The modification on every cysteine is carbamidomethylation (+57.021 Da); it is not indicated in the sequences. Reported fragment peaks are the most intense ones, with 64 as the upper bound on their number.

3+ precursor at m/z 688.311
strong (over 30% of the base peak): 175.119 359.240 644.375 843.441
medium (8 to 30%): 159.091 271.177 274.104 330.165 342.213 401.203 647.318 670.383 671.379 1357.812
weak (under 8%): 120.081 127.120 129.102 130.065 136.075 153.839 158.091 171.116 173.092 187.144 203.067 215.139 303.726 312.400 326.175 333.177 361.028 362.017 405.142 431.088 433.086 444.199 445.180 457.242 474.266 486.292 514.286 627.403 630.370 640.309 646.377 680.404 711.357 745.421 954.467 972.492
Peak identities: y1-H2O at 129.102; imm(W) at 159.091; b2 at 203.067; b3 at 274.104; y3 at 333.177; internal M(ox)EQ at 405.142; internal PVWQE at 640.309; y5 at 647.318; y7 at 843.441; y8-H2O at 954.467; y8 at 972.492
Candidate: SDAVGAM(ox)EQWEPVWQEGK - fairly confident
Modifications: oxidation on M7 | Monoisotopic mass: 2061.9102 Da | Intensity explained: 23% | Cleavages seen: 6 of 17 | Source protein: Protein FRG1 homolog (LOC113505933, A0A7E5WVQ6) | Protein positions: 128-145

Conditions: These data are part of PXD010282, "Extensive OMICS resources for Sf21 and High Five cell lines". Organisms in this study: Spodoptera frugiperda and Trichoplusia ni. Conditions of this sample: strain: High Five; material: cells; extract: tryptic peptides, high pH reversed-phase prefractionated; method: MaxQuant Andromeda peak list, HCD FTMS. Enzyme used for proteolysis: trypsin. Note that fragments of known charge are reported as if singly charged.